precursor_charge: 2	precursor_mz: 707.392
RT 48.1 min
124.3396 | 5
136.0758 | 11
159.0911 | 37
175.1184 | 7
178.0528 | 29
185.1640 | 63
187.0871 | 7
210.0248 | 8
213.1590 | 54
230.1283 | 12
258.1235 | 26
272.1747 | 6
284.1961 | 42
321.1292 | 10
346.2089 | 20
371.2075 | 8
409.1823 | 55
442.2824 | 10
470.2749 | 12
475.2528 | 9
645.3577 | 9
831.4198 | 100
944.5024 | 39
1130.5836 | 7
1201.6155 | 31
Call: IVAWIGEAVEAGAK
Chance of being right: 0.99
Mods: none
Elemental formula: C65H104N16O19
Theoretical neutral mass: 1412.7664 Da
Explained intensity: 77%
Backbone bonds with an ion: 7 of 13
Source protein: NAD-dependent aldehyde dehydrogenase (RAM_03975, A0A9R0NRG6)
Species: Amycolatopsis mediterranei
Order taken from the database: I1-V2, G6-E7, A8-V9, A11-K14
Fragment ions:
imm. W: 159.0911
a2: 185.1640
b2: 213.1590
int. AW-CO: 230.1283
int. AW: 258.1235
b3: 284.1961
y4: 346.2089
int. AWI: 371.2075
a4: 442.2824
b4: 470.2749
y5: 475.2528
y7: 645.3577
y9: 831.4198
y10: 944.5024
y11: 1130.5836
y12: 1201.6155

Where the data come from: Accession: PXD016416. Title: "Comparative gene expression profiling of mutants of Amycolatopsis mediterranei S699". Organism(s): Amycolatopsis mediterranei S699. Recorded for this sample: material: cells. Cleaved with trypsin. These spectra were measured on Q Exactive.